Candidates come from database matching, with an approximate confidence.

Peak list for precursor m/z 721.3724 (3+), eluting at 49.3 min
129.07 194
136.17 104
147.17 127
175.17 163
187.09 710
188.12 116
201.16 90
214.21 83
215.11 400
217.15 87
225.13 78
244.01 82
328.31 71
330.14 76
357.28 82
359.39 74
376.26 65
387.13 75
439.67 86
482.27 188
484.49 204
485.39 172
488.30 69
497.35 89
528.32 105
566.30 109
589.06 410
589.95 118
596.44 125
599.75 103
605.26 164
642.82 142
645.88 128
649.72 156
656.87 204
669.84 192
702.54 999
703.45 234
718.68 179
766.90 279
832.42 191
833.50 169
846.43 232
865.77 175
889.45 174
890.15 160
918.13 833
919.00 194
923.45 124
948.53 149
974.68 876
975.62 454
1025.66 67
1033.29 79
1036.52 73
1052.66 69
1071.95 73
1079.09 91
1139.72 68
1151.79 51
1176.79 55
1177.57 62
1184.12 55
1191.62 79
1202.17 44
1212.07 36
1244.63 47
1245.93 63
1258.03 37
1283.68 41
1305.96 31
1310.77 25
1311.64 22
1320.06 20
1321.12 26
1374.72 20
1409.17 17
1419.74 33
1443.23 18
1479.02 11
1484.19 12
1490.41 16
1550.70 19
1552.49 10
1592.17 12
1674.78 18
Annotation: 175.17 [y1+], 359.39 [y3+], 488.30 [y4+], 605.26 [y12++], 702.54 [y14++], 766.90 [y15++], 832.42 [y16++], 889.45 [y17++], 918.13 [y18++], 974.68 [y19++], 215.11 [b2+], 328.31 [b3+], 1674.78 [b17+], 1036.52 [y11-NH3+], 1191.62 [y12-H2O+], 596.44 [y12-H2O++], 482.27 [b5-NH3+], 187.09 [a2+], 357.28 [a4+]
Interpretation: TILGNMEPPRGPPVSGAEPSR - 0.99
PTMs: none; Monoisotopic mass: 2161.0950 Da; Matched intensity: 45%; Backbone bonds with an ion: 10 of 20; Protein: non-specific serine/threonine protein kinase (Araf, E9Q0P8); Organism: Mus musculus; Order taken from the database: T1-I2, R10-A17, P19-S20

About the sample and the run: Biological source: Mus musculus. Digested with trypsin. Fragment spectra were generated by HCD and measured on Orbitrap Fusion Lumos. Expect fragment mass errors of up to 0.5 m/z.